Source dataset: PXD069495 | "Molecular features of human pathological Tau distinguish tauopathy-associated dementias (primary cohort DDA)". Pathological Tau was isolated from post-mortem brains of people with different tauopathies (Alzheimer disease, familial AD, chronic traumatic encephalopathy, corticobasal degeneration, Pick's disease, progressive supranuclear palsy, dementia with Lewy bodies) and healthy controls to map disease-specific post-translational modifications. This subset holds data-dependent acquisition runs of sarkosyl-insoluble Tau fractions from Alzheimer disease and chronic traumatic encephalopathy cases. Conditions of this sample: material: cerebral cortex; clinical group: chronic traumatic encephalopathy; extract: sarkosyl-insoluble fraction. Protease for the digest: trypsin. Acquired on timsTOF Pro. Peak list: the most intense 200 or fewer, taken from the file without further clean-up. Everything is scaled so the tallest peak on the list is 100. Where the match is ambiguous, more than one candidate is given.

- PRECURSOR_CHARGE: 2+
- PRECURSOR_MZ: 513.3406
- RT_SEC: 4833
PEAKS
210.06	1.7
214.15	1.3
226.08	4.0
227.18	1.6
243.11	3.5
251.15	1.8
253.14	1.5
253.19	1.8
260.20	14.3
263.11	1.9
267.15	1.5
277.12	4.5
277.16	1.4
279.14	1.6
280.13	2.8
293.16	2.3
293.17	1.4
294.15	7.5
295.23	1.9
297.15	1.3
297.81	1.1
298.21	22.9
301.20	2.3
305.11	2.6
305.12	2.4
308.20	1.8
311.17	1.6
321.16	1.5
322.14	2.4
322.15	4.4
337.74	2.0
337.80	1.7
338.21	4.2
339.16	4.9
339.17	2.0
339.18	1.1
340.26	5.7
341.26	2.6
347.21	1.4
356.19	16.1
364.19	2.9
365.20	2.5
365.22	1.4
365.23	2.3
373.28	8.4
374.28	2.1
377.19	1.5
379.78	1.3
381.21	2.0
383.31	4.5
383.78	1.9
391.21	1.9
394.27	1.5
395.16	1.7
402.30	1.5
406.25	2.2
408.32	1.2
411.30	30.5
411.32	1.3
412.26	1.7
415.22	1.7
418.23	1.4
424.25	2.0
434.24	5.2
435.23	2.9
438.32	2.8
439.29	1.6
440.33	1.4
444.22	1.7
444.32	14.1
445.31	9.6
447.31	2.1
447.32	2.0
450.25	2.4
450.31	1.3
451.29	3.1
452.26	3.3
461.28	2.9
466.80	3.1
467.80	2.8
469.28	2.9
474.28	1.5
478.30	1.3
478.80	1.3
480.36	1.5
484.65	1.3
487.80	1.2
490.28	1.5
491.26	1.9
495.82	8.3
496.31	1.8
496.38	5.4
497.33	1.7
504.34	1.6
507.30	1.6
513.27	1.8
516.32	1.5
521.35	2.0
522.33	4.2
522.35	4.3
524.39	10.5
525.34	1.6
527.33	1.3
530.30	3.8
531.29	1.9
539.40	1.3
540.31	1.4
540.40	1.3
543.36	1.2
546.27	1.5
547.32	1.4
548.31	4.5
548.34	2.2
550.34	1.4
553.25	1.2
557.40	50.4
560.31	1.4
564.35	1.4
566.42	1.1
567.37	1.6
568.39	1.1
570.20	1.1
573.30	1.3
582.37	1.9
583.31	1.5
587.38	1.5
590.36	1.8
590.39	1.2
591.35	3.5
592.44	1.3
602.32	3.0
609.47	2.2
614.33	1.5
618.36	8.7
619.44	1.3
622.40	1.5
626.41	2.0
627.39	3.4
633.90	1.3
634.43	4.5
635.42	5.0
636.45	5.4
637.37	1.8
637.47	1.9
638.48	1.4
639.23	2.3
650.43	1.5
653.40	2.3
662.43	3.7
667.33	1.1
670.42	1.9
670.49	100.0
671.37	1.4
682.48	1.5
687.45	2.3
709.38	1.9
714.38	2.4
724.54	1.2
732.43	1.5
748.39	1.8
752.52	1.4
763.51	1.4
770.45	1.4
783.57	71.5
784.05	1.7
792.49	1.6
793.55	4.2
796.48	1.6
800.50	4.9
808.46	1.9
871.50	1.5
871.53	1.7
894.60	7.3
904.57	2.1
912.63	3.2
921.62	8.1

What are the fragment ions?
260.20 -> y2 +LK; 373.28 -> y3 +L; 444.32 -> y4 +A; 557.40 -> y5 +L; 670.49 -> y6 +L; 783.57 -> y7 +L; 243.11 -> b2 +NQ; 356.19 -> b3 +L; 469.28 -> b4 +L; 582.37 -> b5 +L; 653.40 -> b6 +A; 214.15 -> y4-17(2+); 383.78 -> y7-17(2+); 894.60 -> y8-17; 226.08 -> b2-17; 339.16 -> b3-17; 452.26 -> b4-17; 564.35 -> b5-18; 504.34 -> precursor-18(2+); 227.18 -> internal LL; 298.21 -> internal LLA; 340.26 -> internal LLL; 411.30 -> internal LLLA; 341.26 -> internal LLL 13C

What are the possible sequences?
NQLLLALLK
Estimated probability: 99%